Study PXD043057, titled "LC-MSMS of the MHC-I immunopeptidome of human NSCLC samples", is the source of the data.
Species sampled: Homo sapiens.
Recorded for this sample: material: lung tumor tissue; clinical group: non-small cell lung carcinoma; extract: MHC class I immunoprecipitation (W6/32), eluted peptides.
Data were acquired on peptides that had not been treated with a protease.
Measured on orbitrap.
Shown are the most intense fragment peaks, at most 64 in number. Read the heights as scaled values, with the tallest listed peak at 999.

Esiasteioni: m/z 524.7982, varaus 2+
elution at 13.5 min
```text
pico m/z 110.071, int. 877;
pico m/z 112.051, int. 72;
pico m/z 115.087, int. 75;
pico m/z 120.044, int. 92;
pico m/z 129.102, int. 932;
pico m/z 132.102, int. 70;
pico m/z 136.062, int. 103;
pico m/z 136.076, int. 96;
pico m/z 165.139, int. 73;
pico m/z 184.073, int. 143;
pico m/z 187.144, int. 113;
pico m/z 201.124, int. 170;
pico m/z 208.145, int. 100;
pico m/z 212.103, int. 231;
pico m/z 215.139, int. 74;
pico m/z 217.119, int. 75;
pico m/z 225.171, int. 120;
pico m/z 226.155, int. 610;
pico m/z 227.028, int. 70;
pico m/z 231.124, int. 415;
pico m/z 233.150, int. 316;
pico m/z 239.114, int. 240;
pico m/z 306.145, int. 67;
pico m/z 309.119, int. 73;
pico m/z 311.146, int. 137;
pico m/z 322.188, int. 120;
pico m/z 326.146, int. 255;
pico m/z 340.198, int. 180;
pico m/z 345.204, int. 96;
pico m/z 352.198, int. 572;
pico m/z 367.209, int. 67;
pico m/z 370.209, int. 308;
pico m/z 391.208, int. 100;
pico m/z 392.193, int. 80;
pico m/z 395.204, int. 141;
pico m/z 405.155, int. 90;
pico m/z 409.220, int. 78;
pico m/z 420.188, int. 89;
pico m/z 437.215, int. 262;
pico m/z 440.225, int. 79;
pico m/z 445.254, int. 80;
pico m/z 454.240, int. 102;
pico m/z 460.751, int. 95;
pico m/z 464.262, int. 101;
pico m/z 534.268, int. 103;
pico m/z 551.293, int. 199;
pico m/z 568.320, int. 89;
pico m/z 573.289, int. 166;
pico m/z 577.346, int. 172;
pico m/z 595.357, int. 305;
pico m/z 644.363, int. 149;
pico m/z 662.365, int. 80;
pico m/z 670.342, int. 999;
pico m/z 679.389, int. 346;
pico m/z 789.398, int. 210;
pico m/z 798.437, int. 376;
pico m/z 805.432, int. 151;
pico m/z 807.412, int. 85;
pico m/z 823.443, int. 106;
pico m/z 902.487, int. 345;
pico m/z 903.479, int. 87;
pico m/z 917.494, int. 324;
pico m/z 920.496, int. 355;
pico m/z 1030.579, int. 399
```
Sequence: KPNNPKHTL
Assignment confidence: 0.99
Modifications: none | Elemental formula: C46H77N15O13 | Calculated mass: 1047.5825 Da | Precursor mass error: -0.6 ppm | Intensity explained: 56% | Bond coverage: 8 of 8 | Protein match: DNA polymerase kappa (POLK, Q9UBT6) | Location: 857-865 | Taxon: Homo sapiens | Order taken from the database: none
Peak labels:
```text
pico m/z 110.071, int. 877 = H immonium;
pico m/z 112.051, int. 72 = ?;
pico m/z 115.087, int. 75 = ?;
pico m/z 120.044, int. 92 = ?;
pico m/z 129.102, int. 932 = ?;
pico m/z 132.102, int. 70 = y1;
pico m/z 136.062, int. 103 = ?;
pico m/z 136.076, int. 96 = ?;
pico m/z 165.139, int. 73 = ?;
pico m/z 184.073, int. 143 = ?;
pico m/z 187.144, int. 113 = ?;
pico m/z 201.124, int. 170 = ?;
pico m/z 208.145, int. 100 = b2-H2O;
pico m/z 212.103, int. 231 = internal PN;
pico m/z 215.139, int. 74 = y2-H2O;
pico m/z 217.119, int. 75 = ?;
pico m/z 225.171, int. 120 = ?;
pico m/z 226.155, int. 610 = b2;
pico m/z 227.028, int. 70 = ?;
pico m/z 231.124, int. 415 = ?;
pico m/z 233.150, int. 316 = y2;
pico m/z 239.114, int. 240 = internal HT;
pico m/z 306.145, int. 67 = ?;
pico m/z 309.119, int. 73 = ?;
pico m/z 311.146, int. 137 = ?;
pico m/z 322.188, int. 120 = b3-H2O;
pico m/z 326.146, int. 255 = internal PNN;
pico m/z 340.198, int. 180 = b3;
pico m/z 345.204, int. 96 = ?;
pico m/z 352.198, int. 572 = y3-H2O;
pico m/z 367.209, int. 67 = internal KHT;
pico m/z 370.209, int. 308 = y3;
pico m/z 391.208, int. 100 = ?;
pico m/z 392.193, int. 80 = ?;
pico m/z 395.204, int. 141 = ?;
pico m/z 405.155, int. 90 = ?;
pico m/z 409.220, int. 78 = ?;
pico m/z 420.188, int. 89 = ?;
pico m/z 437.215, int. 262 = b4-NH3;
pico m/z 440.225, int. 79 = ?;
pico m/z 445.254, int. 80 = ?;
pico m/z 454.240, int. 102 = b4;
pico m/z 460.751, int. 95 = y8²⁺;
pico m/z 464.262, int. 101 = internal PKHT;
pico m/z 534.268, int. 103 = b5-NH3;
pico m/z 551.293, int. 199 = b5;
pico m/z 568.320, int. 89 = ?;
pico m/z 573.289, int. 166 = ?;
pico m/z 577.346, int. 172 = y5-H2O;
pico m/z 595.357, int. 305 = y5;
pico m/z 644.363, int. 149 = ?;
pico m/z 662.365, int. 80 = b6-NH3;
pico m/z 670.342, int. 999 = ?;
pico m/z 679.389, int. 346 = b6;
pico m/z 789.398, int. 210 = ?;
pico m/z 798.437, int. 376 = b7-H2O;
pico m/z 805.432, int. 151 = y7-H2O;
pico m/z 807.412, int. 85 = ?;
pico m/z 823.443, int. 106 = y7;
pico m/z 902.487, int. 345 = y8-H2O;
pico m/z 903.479, int. 87 = ?;
pico m/z 917.494, int. 324 = b8;
pico m/z 920.496, int. 355 = y8;
pico m/z 1030.579, int. 399 = ?
```